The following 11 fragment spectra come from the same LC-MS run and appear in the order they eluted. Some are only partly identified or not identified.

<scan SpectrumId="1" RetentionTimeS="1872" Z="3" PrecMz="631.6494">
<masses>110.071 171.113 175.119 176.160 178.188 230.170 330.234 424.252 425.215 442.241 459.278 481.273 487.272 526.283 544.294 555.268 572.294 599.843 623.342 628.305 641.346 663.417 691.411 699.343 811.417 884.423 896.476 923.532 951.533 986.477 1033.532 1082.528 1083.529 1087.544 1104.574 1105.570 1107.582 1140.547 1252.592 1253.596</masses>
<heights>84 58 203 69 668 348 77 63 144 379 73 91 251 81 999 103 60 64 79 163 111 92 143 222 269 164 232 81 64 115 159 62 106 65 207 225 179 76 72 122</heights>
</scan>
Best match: [+229.1629]-GAEGPP[+15.9949]GPTGQAGEP[+15.9949]GPR
Match probability: 70%
Also possible: none close
What each peak is: 175.119 y1; 230.170 whole tag; 330.234 a2; 425.215 y4-17; 442.241 y4; 459.278 a3; 487.272 b3; 526.283 b4-18; 544.294 b4; 623.342 b5-18; 628.305 y6; 641.346 b5; 699.343 y7; 811.417 b7; 884.423 y9; 1082.528 y11; 1252.592 y13

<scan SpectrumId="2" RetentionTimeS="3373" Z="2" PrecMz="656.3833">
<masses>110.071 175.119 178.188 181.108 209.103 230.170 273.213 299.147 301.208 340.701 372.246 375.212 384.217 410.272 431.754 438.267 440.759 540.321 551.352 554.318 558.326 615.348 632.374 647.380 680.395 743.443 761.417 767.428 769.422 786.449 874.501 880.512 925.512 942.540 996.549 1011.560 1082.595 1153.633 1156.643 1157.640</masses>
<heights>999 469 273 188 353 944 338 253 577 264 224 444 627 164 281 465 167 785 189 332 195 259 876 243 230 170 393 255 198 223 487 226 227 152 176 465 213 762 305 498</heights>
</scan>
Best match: [+229.1629]-AHLESLVASR
Match probability: 99%
Also possible: none close
Modifications: a TMT 6/10/11-plex tag on the N-terminus
From protein: Tensin-1 (TNS1, Q9HBL0)
Species: Homo sapiens
What each peak is: 110.071 imm H; 175.119 y1; 230.170 whole tag; 273.213 a1; 301.208 b1; 375.212 b5-18^2+; 384.217 b5^2+; 410.272 a2; 431.754 b6-18^2+; 438.267 b2; 440.759 b6^2+; 551.352 b3; 615.348 y6-17; 632.374 y6; 647.380 prec-18^2+; 680.395 b4; 761.417 y7; 767.428 b5; 874.501 y8; 880.512 b6; 1011.560 y9

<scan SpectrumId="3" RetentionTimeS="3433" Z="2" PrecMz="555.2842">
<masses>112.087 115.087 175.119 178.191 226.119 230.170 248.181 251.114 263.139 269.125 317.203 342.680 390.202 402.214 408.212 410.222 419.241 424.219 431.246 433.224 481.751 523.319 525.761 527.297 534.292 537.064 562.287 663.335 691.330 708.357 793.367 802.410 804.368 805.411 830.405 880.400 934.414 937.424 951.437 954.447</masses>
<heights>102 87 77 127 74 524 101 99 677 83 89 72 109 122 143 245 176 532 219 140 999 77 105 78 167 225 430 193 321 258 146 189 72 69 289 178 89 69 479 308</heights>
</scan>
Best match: [+229.1629]-SGGMERPF
Match probability: 98%
Also possible: none close
Modifications: a TMT 6/10/11-plex tag on the N-terminus
From protein: Neutral alpha-glucosidase AB (GANAB, Q14697)
Species: Homo sapiens
What each peak is: 112.087 imm R-17; 230.170 whole tag; 263.139 y2; 317.203 b1; 402.214 y3-17; 419.241 y3; 424.219 b6^2+; 431.246 b3; 534.292 a4; 562.287 b4; 663.335 a5; 691.330 b5; 793.367 y7; 830.405 b6-17

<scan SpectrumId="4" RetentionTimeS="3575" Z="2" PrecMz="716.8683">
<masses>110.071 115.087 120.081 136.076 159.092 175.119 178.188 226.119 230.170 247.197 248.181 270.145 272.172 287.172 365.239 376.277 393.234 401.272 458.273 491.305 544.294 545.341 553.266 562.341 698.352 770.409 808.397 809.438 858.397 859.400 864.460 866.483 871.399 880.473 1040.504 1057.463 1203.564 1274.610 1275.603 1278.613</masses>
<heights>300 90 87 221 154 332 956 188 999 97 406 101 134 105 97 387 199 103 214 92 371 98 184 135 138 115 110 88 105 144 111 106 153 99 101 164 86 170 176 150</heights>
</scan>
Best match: [+229.1629]-YC[+57.0215]AGW[+3.9949]ADK[+229.1629]
Match probability: 90%
Also possible: none close
Modifications: a TMT 6/10/11-plex tag on the N-terminus, carbamidomethylation on C2, oxidation to kynurenine on W5 and a TMT 6/10/11-plex tag on K8
From protein: Aldehyde dehydrogenase 1A1 (ALDH1A1, P00352)
Species: Homo sapiens
What each peak is: 136.076 imm Y; 159.092 imm W; 230.170 whole tag; 365.239 a1; 376.277 y1; 393.234 b1; 491.305 y2; 553.266 b2; 562.341 y3; 809.438 y5; 871.399 b5; 880.473 y6; 1040.504 y7; 1057.463 b7

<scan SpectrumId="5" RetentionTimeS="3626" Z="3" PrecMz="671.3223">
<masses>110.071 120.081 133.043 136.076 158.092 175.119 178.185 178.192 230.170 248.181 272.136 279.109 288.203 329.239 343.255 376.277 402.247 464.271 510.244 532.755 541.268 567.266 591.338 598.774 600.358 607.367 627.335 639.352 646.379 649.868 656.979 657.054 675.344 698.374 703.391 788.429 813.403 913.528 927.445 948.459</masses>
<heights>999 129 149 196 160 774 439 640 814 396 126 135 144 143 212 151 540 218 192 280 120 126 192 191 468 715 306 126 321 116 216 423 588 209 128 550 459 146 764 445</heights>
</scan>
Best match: [+229.1629]-SFYAN[+0.9840]NHC[+57.0215]IGTDLNR
Match probability: 98%
Also possible: none close
Modifications: a TMT 6/10/11-plex tag on the N-terminus, deamidation on N5 and carbamidomethylation on C8
From protein: Carboxypeptidase B2 (CPB2, Q96IY4)
Species: Homo sapiens
What each peak is: 110.071 imm H; 120.081 imm F; 133.043 imm C(cam); 136.076 imm Y; 158.092 y1-17; 175.119 y1; 230.170 whole tag; 272.136 y2-17; 402.247 y3; 464.271 b2; 532.755 b7^2+; 627.335 b3; 675.344 y6; 698.374 b4; 788.429 y7; 813.403 b5; 927.445 b6; 948.459 y8

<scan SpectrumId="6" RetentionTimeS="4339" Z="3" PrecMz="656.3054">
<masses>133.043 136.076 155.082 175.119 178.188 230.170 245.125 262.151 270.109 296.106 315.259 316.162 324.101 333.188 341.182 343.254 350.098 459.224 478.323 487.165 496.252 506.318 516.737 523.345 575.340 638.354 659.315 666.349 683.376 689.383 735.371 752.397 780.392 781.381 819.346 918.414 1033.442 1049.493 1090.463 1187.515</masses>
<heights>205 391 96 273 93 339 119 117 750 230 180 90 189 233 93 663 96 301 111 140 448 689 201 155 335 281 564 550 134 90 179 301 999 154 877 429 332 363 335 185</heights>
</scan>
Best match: [+229.1629]-LYC[+57.0215]NPGDVC[+57.0215]YYASR
Match probability: 99%
Also possible: none close
Modifications: a TMT 6/10/11-plex tag on the N-terminus, carbamidomethylation on C3 and carbamidomethylation on C9
From protein: Collagen alpha-2(IV) chain (COL4A2, P08572)
Species: Homo sapiens
What each peak is: 133.043 imm C(cam); 136.076 imm Y; 155.082 internal PG; 175.119 y1; 230.170 whole tag; 245.125 y2-17; 262.151 y2; 270.109 internal PGD; 296.106 internal YC[+57.0215]-28; 315.259 a1; 316.162 y3-17; 324.101 internal YC[+57.0215]; 333.188 y3; 343.254 b1; 478.323 a2; 487.165 internal C[+57.0215]YY; 496.252 y4; 506.318 b2; 638.354 a3; 659.315 y5; 666.349 b3; 752.397 a4; 780.392 b4; 819.346 y6; 918.414 y7; 1033.442 y8; 1049.493 b7; 1090.463 y9; 1187.515 y10

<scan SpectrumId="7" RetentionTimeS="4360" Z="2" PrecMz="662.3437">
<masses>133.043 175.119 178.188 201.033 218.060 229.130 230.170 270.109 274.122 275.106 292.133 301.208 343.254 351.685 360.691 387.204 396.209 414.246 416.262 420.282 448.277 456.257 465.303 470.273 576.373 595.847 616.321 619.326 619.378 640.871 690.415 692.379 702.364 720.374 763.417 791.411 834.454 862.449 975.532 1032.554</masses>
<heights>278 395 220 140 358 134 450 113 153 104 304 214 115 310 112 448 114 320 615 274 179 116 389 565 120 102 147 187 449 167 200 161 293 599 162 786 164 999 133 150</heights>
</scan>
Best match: [+229.1629]-STSGGTAALGC[+57.0215]L
Match probability: 99%
Also possible: none close
Modifications: a TMT 6/10/11-plex tag on the N-terminus and carbamidomethylation on C11
What each peak is: 133.043 imm C(cam); 230.170 whole tag; 274.122 y2-18; 292.133 y2; 619.326 b5; 692.379 a6; 702.364 b6-18; 720.374 b6; 763.417 a7; 791.411 b7; 834.454 a8; 862.449 b8; 975.532 b9; 1032.554 b10

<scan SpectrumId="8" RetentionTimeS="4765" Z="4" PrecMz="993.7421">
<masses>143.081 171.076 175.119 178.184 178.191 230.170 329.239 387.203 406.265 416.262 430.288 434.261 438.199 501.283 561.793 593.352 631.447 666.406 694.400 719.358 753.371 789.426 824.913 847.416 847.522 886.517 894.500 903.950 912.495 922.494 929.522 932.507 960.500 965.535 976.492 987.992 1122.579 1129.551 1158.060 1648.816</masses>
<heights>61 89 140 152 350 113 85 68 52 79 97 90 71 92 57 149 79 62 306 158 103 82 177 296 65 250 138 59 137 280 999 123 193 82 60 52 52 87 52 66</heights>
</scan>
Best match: [+229.1629]-GFP[+15.9949]GDAGLP[+15.9949]GPP[+15.9949]GFLGP[+15.9949]P[+15.9949]GPAGTP[+15.9949]GQIDC[+57.0215]DTDVK[+229.1629]R
Match probability: 30%
Also possible: none close
What each peak is: 175.119 y1; 230.170 whole tag; 406.265 a2; 434.261 b2; 438.199 internal P[+15.9949]GPP[+15.9949]G; 561.793 y7^2+; 631.447 y3; 719.358 b5; 753.371 y19^3+; 824.913 y12^2+; 847.416 b7; 847.522 y5; 903.950 y14^2+; 932.507 a8; 960.500 b8; 987.992 y16^2+; 1122.579 y7; 1129.551 y19^2+; 1158.060 y20^2+; 1648.816 y12

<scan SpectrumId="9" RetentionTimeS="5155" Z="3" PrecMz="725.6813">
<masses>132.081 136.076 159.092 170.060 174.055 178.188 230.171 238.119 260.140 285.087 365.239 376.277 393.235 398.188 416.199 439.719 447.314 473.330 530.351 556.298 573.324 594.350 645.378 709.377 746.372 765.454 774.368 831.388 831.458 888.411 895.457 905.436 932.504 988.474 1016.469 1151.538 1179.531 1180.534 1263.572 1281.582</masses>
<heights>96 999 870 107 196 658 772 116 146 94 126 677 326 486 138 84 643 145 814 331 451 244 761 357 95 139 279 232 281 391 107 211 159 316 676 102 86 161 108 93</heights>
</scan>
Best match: [+229.1629]-YYW[+31.9898]GGQYTWDM[+15.9949]AK[+229.1629]
Match probability: 90%
Also possible: none close
Modifications: a TMT 6/10/11-plex tag on the N-terminus, dioxidation on W3, oxidation on M11 and a TMT 6/10/11-plex tag on K13
From protein: Fibrinogen beta chain (FGB, P02675)
Species: Homo sapiens
What each peak is: 136.076 imm Y; 159.092 imm W; 230.171 whole tag; 365.239 a1; 376.277 y1; 393.235 b1; 439.719 y5-17^2+; 447.314 y2; 530.351 y3-64; 556.298 b2; 594.350 y3; 645.378 y4-64; 709.377 y4; 746.372 a3; 774.368 b3; 831.388 b4; 831.458 y5-64; 888.411 b5; 895.457 y5; 932.504 y6-64; 988.474 a6; 1016.469 b6; 1151.538 a7; 1179.531 b7

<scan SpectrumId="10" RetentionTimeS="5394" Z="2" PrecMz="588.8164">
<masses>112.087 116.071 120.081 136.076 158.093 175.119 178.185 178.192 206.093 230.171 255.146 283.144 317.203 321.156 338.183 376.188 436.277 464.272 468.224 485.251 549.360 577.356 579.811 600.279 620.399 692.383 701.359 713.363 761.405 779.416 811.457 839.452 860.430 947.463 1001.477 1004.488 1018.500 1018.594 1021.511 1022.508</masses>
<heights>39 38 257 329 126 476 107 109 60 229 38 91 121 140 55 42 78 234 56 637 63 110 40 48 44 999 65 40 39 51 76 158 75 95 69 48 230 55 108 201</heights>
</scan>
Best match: [+229.1629]-SFIDFYR
Match probability: 99%
Also possible: none close
Modifications: a TMT 6/10/11-plex tag on the N-terminus
From protein: Heat shock 70 kDa protein 12B (HSPA12B, Q96MM6)
Species: Homo sapiens
What each peak is: 112.087 imm R-17; 120.081 imm F; 136.076 imm Y; 158.093 y1-17; 175.119 y1; 230.171 whole tag; 317.203 b1; 321.156 y2-17; 338.183 y2; 376.188 internal FID; 436.277 a2; 464.272 b2; 468.224 y3-17; 485.251 y3; 549.360 a3; 577.356 b3; 579.811 prec-18^2+; 600.279 y4; 692.383 b4; 713.363 y5; 811.457 a5; 839.452 b5; 860.430 y6

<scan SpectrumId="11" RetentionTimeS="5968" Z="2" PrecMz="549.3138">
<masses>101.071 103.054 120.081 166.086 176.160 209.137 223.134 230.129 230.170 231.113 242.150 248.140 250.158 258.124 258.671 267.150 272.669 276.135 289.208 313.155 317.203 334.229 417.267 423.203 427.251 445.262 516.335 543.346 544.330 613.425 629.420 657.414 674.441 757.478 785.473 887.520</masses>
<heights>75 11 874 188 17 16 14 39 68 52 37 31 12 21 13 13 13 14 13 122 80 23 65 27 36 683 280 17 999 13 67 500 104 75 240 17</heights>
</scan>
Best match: [+229.1629]-SQVLQFF
Match probability: 99%
Also possible: none close
Modifications: a TMT 6/10/11-plex tag on the N-terminus
From protein: Platelet glycoprotein 4 (CD36, P16671)
Species: Homo sapiens
What each peak is: 101.071 imm Q; 120.081 imm F; 166.086 y1; 230.170 whole tag; 242.150 internal LQ; 248.140 internal QF-28; 276.135 internal QF; 289.208 a1; 313.155 y2; 317.203 b1; 417.267 a2; 423.203 y3-18; 427.251 b2-18; 445.262 b2; 516.335 a3; 544.330 b3; 629.420 a4; 657.414 b4; 757.478 a5; 785.473 b5

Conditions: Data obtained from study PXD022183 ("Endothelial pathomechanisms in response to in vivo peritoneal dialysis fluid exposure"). The analysed material came from Homo sapiens. Micro-dissected arteriolar rings lysed in urea/thiourea/CHAPS buffer, FASP tryptic digestion, TMT 10-plex labelling, pooled, high-pH reverse-phase offline fractionation, low-pH nano-LC-MS/MS with data-dependent top-15 HCD on Orbitrap. Peptides were generated by digestion with trypsin. Instrument: Q Exactive; fragmentation: HCD.